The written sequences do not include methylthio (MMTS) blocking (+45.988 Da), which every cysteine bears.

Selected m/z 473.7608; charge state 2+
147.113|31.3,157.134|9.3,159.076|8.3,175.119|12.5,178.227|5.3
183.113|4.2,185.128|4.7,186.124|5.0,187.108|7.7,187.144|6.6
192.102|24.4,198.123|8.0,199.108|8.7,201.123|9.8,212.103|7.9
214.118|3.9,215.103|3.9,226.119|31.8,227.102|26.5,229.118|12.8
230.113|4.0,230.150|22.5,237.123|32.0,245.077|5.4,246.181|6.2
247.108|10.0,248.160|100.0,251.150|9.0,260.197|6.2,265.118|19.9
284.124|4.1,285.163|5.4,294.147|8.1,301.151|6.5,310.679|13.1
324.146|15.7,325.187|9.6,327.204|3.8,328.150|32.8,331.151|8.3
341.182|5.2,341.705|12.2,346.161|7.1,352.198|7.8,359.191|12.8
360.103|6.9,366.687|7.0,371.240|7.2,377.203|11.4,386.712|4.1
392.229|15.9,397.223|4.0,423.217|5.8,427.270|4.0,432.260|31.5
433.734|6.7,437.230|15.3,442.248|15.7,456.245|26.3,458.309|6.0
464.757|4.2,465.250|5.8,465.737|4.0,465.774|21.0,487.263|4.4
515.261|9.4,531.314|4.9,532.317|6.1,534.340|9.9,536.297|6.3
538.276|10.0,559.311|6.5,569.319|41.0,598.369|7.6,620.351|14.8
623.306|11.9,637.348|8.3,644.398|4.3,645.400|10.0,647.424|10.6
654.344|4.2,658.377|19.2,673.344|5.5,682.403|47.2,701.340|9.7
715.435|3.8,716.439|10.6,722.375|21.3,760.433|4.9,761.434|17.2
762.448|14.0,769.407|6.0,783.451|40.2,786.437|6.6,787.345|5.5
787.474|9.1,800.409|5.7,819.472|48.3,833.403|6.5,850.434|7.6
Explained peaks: y1 147.11, y2 246.18, y3 432.26, y4 569.32, y4++ 285.16, y5 682.40, y5++ 341.71, y6 783.45, y6++ 392.23, b2 265.12, b4 515.26, b5 701.34, b6 800.41, b2-H2O 247.11, a2 237.12, a4 487.26, a5 673.34, p-H2O++ 464.76, p-NH3++ 465.25, internal TIH 352.20, internal HWV 423.22, internal IHW 437.23, internal IHWV 536.30, internal TIHW 538.28
Interpretation: YTIHWVK
Confidence in the match: very high
Mods: none
Calculated mass: 945.5072 Da
Bond coverage: 6 of 6
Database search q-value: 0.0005
Observed mass: 945.507 Da
Termini: one end was not made by the enzyme
Residues whose order the peaks leave open: none

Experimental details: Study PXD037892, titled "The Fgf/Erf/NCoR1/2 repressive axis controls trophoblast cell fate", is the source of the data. The sample was sourced from Mus musculus. The sample: strain: TSGFP trophoblast stem cell line; material: trophoblast stem cells; genotype: Tbl1x-3xFlag overexpression; treatment: PD0325901; dose: 3 µM; extract: anti-FLAG co-immunoprecipitation of nuclear extract, on-bead digest; method: Orbitrap Fusion Lumos. The protease used was trypsin. Fragmentation = HCD.